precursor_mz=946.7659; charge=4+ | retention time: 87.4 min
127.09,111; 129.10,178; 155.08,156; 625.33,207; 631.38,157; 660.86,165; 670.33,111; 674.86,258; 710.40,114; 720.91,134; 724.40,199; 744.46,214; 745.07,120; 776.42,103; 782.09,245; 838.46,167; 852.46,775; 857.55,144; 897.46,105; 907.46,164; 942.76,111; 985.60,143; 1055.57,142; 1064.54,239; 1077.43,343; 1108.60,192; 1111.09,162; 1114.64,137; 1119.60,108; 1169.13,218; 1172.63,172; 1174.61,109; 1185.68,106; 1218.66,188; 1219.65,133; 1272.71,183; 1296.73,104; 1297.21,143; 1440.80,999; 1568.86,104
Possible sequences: {"GPLAIREDPDKGVVVQGLSFHQPASAEQLLEILTR": "secure"}
Elemental formula: C168H275N47O52
Theoretical neutral mass: 3783.0319 Da
Cleavages seen: 17 of 34
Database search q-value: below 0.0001
Protein match: Kinesin-like protein KIF18B (KIF18B, Q86Y91)
Species: Homo sapiens
Precursor neutral mass: 3783.034 Da
Interpreted peaks:
127.09,111 a2; 129.10,178 ?; 155.08,156 b2; 625.33,207 b12^2; 631.38,157 y5; 660.86,165 ?; 670.33,111 ?; 674.86,258 b13^2; 710.40,114 ?; 720.91,134 y13^2; 724.40,199 b14^2; 744.46,214 y6; 745.07,120 ?; 776.42,103 y14-17^2; 782.09,245 b22^3; 838.46,167 ?; 852.46,775 b8; 857.55,144 y7; 897.46,105 ?; 907.46,164 ?; 942.76,111 ?; 985.60,143 y8; 1055.57,142 y19^2; 1064.54,239 b10; 1077.43,343 ?; 1108.60,192 b21^2; 1111.09,162 y20-17^2; 1114.64,137 y9; 1119.60,108 y20^2; 1169.13,218 y21^2; 1172.63,172 b22^2; 1174.61,109 ?; 1185.68,106 y10; 1218.66,188 y22^2; 1219.65,133 ?; 1272.71,183 y11; 1296.73,104 ?; 1297.21,143 ?; 1440.80,999 y13; 1568.86,104 y14

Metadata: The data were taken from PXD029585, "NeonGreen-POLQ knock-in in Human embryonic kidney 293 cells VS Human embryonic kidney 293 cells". Sampled organism(s): Homo sapiens. The protease used was trypsin. These are HCD spectra acquired on Orbitrap Exploris 480.